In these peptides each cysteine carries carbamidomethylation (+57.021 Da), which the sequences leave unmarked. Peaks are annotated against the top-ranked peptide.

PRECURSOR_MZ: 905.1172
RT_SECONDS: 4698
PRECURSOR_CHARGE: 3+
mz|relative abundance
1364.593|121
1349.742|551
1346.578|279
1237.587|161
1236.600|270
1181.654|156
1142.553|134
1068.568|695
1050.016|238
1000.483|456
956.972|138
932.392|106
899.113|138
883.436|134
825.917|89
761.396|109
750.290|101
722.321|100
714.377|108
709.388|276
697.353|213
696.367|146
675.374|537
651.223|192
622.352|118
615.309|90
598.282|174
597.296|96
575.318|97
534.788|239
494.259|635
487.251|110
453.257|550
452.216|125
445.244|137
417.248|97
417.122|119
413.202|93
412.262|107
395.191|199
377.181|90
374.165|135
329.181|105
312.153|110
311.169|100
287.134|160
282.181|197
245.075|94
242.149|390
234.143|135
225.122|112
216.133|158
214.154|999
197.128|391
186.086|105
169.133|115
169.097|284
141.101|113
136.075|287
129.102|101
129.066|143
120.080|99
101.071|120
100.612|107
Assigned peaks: 101.071 (a1); 120.080 (F immonium); 129.102 (y1-H2O); 136.075 (Y immonium); 141.101 (int(PA-CO)); 169.097 (int(PA)); 169.133 (int(PV-CO)); 186.086 (int(GQ)); 197.128 (int(PV)); 214.154 (a2); 216.133 (y2-H2O); 225.122 (b2-NH3); 234.143 (y2); 242.149 (b2); 245.075 (int(DE)); 282.181 (int(PAL)); 287.134 (int(TGQ)); 311.169 (b3-H2O); 312.153 (b3-NH3); 329.181 (b3); 374.165 (int(STGQ)); 413.202 (b4-NH3); 417.122 (int(DEGD)); 445.244 (int(PALY)); 453.257 (y8(2+)); 487.251 (b5); 494.259 (y4); 534.788 (y9(2+)); 597.296 (b6-H2O); 598.282 (b6-NH3); 615.309 (b6); 622.352 (y5); 675.374 (y12(2+)); 696.367 (b7-H2O); 697.353 (b7-NH3); 709.388 (y6); 714.377 (b7); 761.396 (y14(2+)); 825.917 (y15(2+)); 883.436 (y16(2+)); 899.113 (prec-H2O(3+)); 956.972 (y17(2+)); 1000.483 (y18(2+)); 1050.016 (y19(2+)); 1068.568 (y9); 1142.553 (y21(2+)); 1181.654 (y10); 1236.600 (y23(2+)); 1346.578 (b13-H2O); 1349.742 (y12); 1364.593 (b13)
Assignment: QISTGQVSFDEGDPALYPVSKPYSK
Conf.: 0.99
Modifications: none | Calculated monoisotopic mass: 2712.3283 Da | Precursor mass error: +0.6 ppm | Matched intensity: 88% | Backbone bonds with an ion: 18 of 24 | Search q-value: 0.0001

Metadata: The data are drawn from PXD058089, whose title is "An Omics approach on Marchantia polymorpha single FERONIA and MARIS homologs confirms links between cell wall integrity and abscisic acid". This sample is of Marchantia polymorpha origin. Experimental condition: run type: fraction series; material: thallus with rhizoids; pooled conditions: Tak-1, Tak-2, Mpfer-1, Mpmri-1; extract: strong cation exchange fractionation; fraction: SCX fraction 6. Cleaved with trypsin. Setup: Q Exactive Plus, HCD.